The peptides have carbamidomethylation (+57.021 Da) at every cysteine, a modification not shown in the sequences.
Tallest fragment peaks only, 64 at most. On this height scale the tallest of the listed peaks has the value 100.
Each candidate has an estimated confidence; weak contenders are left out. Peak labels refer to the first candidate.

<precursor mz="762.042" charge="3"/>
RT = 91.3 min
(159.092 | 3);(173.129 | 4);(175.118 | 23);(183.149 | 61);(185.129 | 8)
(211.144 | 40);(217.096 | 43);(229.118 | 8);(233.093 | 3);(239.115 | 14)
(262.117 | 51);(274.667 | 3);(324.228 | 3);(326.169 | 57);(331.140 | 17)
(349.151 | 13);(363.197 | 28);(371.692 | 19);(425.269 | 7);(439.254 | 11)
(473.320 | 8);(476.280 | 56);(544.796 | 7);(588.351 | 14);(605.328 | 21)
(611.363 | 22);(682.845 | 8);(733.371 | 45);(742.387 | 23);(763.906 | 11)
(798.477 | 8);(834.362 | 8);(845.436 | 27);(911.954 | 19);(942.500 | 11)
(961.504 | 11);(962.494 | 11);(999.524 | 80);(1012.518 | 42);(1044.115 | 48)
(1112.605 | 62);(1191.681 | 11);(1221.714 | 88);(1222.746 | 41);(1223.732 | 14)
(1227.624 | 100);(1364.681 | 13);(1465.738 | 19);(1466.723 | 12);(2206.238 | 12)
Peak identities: 175.12: y1 | 229.12: int. LD | 239.12: int. TH | 262.12: b2 | 331.14: b3-H2O | 349.15: b3 | 363.20: y3 | 371.69: y6(2+) | 476.28: y4 | 605.33: y5 | 682.85: y12(2+) | 733.37: y13(2+) | 742.39: y6 | 845.44: y15-H2O(2+) | 911.95: y16(2+) | 942.50: y8 | 999.52: y9 | 1112.61: y10 | 1227.62: y11 | 1364.68: y12 | 1465.74: y13
ID: FNSLDELTHDLGSLHELSTR
Posterior probability: 99%
Other contenders: n/a
Modifications: none
Elemental formula: C98H154N28O35
Share of listed intensity explained: 52%
Cleavages seen: 14 of 19
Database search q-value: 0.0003
Order not shown by the fragments: F1-N2, D5-L7, S13-L14, S18-T19

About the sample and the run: Organism: Arabidopsis thaliana. Experimental condition: strain: Col-0; material: roots; treatment: naphthyl acetic acid; dose: 5 µM; time: 3 days after treatment (17 days growth); medium: 0.3x Murashige and Skoog, 1% sucrose, liquid; extract: anti-GFP co-immunoprecipitation of crosslinked microsomes. Peptides were produced with trypsin as the protease. Run on Q Exactive.